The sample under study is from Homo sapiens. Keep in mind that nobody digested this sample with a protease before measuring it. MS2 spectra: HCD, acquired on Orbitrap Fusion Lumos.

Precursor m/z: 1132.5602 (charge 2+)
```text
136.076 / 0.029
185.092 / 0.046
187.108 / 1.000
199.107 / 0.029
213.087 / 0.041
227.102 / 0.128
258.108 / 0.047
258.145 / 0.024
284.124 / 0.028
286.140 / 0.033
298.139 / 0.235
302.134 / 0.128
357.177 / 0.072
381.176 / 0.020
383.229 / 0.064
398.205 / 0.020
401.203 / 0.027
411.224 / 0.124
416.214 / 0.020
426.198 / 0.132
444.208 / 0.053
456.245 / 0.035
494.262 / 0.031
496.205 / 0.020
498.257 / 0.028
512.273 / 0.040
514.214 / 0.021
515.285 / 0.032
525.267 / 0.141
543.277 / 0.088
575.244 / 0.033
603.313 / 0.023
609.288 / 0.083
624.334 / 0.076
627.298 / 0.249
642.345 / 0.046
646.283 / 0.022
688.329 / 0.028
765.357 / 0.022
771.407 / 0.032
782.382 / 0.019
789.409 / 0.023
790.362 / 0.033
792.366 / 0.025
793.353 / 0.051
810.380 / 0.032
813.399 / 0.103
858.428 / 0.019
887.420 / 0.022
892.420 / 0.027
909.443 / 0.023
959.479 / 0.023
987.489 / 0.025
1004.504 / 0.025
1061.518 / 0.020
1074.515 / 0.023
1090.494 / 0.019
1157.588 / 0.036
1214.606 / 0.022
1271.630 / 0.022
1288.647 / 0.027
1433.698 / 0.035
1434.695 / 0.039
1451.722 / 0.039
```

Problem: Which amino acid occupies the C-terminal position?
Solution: It is alanine (A).

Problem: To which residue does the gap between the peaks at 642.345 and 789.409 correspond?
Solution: The gap amounts to 147.064; the matching residue is phenylalanine (F) at residue mass 147.068.

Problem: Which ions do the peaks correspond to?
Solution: 302.134: y3 +DPA, 813.399: y8, 187.108: b2 +SV, 258.145: b3 +A, 444.208: b5 +GE, 543.277: b6 +V, 642.345: b7 +V, 789.409: b8 +F, 1004.504: b10 +NT, 1061.518: b11 +G, 1288.647: b14 +LGG, 1451.722: b15 +Y, 284.124: y3-18, 498.257: y5-18, 426.198: b5-18, 525.267: b6-18, 624.334: b7-18, 771.407: b8-18, 1157.588: b12-17, 1214.606: b13-17, 1271.630: b14-17, 1433.698: b15-18, 1434.695: b15-17, 416.214: a5, 515.285: a6, 185.092: internal DP-28, 199.107: internal PE-28, 213.087: internal DP, 227.102: internal PE, 258.108: internal AGE, 286.140: internal GEV, 298.139: internal PEA, 357.177: internal VAGE, 401.203: internal AITD, 411.224: internal PEAI, 512.273: internal PEAIT, 627.298: internal PEAITD, 136.076: imm Y

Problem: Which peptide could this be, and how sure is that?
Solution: SVAGEVVFNTGLGGYPEAITDPA - very strong, 99%

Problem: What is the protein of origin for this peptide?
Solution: Carbamoyl-phosphate synthase [ammonia], mitochondrial (CPS1, P31327), residues 66 to 88.

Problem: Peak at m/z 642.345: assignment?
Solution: m/z 642.345 represents b7, namely the first 7 residues (SVAGEVV), charge 1+.